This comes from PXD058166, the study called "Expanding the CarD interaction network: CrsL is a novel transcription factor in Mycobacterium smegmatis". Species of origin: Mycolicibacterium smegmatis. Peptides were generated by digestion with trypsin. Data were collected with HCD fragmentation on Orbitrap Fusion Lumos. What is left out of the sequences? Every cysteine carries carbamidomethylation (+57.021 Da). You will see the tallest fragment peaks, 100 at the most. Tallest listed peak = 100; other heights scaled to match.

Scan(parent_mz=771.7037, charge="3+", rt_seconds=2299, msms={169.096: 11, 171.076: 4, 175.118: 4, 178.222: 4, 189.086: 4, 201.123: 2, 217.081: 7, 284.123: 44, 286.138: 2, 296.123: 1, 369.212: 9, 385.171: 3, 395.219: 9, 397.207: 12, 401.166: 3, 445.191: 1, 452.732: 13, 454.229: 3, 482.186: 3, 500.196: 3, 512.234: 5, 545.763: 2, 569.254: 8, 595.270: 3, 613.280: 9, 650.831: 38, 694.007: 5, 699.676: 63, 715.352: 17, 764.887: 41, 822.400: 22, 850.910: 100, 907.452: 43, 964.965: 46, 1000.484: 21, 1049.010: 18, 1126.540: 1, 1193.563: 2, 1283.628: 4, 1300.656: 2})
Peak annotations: {"175.118": "y1 +R", "395.219": "y7++", "452.732": "y8++ +D", "545.763": "y10++ +AD", "1300.656": "y12 +PL", "650.831": "y12++", "715.352": "y13++ +E", "764.887": "y14++ +V", "822.400": "y15++ +D", "850.910": "y16++ +G", "907.452": "y17++ +L", "964.965": "y18++ +D", "1000.484": "y19++ +A", "1049.010": "y20++ +P", "699.676": "y20+++", "217.081": "b2 +TD", "385.171": "b4 +PA", "500.196": "b5 +D", "613.280": "b6 +L", "1283.628": "y12-NH3", "296.123": "b3-H2O", "482.186": "b5-H2O", "595.270": "b6-H2O", "189.086": "a2", "286.138": "a3", "169.096": "int(PA)", "284.123": "int(DPA)", "397.207": "int(PADL)", "401.166": "int(DLGD)", "454.229": "int(PADLG)", "512.234": "int(PLADD)", "569.254": "int(PADLGD)"}
Proposed peptide: TDPADLGDVEPLADDTASQARR
Confidence in the match: 99%
Modifications: none; Chemical formula: C94H153N29O39; Matched intensity: 95%; Backbone bonds with an ion: 13 of 21; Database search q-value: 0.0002; Protein: Uncharacterized protein (MSMEI_5730, I7GFU6); Residues: 5-26; Precursor neutral mass: 2312.089 Da